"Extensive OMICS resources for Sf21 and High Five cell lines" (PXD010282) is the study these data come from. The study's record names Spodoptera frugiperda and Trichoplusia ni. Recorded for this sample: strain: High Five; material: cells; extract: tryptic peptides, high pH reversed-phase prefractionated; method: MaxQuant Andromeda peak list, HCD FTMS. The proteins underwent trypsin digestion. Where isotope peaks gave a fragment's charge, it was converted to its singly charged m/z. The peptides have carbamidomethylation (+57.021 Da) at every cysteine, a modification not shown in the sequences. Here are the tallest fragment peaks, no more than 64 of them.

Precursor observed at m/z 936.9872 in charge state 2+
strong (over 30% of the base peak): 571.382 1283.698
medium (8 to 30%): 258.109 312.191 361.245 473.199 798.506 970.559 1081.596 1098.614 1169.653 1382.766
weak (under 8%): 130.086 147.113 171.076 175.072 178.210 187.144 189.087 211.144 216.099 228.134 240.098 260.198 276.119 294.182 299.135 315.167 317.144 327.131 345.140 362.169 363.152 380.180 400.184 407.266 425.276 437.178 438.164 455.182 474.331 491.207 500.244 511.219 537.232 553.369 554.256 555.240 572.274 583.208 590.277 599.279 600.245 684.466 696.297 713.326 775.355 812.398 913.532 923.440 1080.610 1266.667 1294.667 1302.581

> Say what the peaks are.
147.113 [y1], 260.198 [y2], 361.245 [y3], 474.331 [y4], 571.382 [y5], 684.466 [y6], 798.506 [y7], 913.532 [y8], 970.559 [y9], 1098.614 [y10], 1169.653 [y11], 1283.698 [y12], 1382.766 [y13], 175.072 [b2], 276.119 [b3], 363.152 [b4], 491.207 [b5], 590.277 [b6], 775.355 [b8], 1302.581 [b13], 130.086 [y1-NH3], 553.369 [y5-H2O], 1080.610 [y10-H2O], 1081.596 [y10-NH3], 1266.667 [y12-NH3], 258.109 [b3-H2O], 345.140 [b4-H2O], 473.199 [b5-H2O], 572.274 [b6-H2O], 171.076 [internal ST-H2O], 189.087 [internal ST], 211.144 [internal IP], 216.099 [internal SQ], 228.134 [internal QV], 294.182 [internal PIT-H2O], 299.135 [internal TSQ-H2O], 312.191 [internal PIT], 315.167 [internal SQV], 317.144 [internal TSQ], 400.184 [internal GDNI], 425.276 [internal IPIT]

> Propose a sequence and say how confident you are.
SSTSQVNAQGDNIPITIK
Confidence: 0.99
Competing matches: -

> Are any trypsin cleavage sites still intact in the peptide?
None present.